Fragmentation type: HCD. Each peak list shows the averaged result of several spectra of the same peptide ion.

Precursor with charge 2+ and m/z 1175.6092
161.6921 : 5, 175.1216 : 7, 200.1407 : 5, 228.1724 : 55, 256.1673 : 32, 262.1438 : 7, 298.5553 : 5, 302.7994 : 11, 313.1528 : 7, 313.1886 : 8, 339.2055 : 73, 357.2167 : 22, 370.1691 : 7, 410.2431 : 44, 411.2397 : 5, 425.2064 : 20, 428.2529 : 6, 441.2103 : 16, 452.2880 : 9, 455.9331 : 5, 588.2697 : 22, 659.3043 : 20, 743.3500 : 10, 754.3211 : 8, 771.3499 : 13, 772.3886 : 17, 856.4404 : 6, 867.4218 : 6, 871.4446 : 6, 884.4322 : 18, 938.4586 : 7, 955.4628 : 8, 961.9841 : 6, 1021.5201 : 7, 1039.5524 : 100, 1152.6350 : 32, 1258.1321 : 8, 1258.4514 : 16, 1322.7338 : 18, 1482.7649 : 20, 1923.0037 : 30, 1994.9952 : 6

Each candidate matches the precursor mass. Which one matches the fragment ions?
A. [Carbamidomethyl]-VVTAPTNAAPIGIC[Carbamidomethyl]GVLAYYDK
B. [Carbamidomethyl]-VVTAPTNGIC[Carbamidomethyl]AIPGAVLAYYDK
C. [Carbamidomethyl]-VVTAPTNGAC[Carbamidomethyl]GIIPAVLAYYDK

Answer: C
How many b and y ions does each candidate match? 11 for A, 11 for B and 15 for C.

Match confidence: 0.99
Fragment assignments: 1039.5524 y9; 339.2055 b3-H2O; 228.1724 a2; 410.2431 b4-H2O; 256.1673 b2; 1152.6350 y10; 1923.0037 y18; 357.2167 b3; 588.2697 y4; 1482.7649 y13; 425.2064 y3; 659.3043 y5; 1322.7338 y12; 772.3886 y6; 441.2103 int(PTNGA); 452.2880 int(PAVLA); 313.1528 int(PTN); 262.1438 y2; 370.1691 int(PTNG); 1021.5201 y9-H2O; 428.2529 b4; 961.9841 y18++; 871.4446 y7; 411.2397 b4-H2O isotope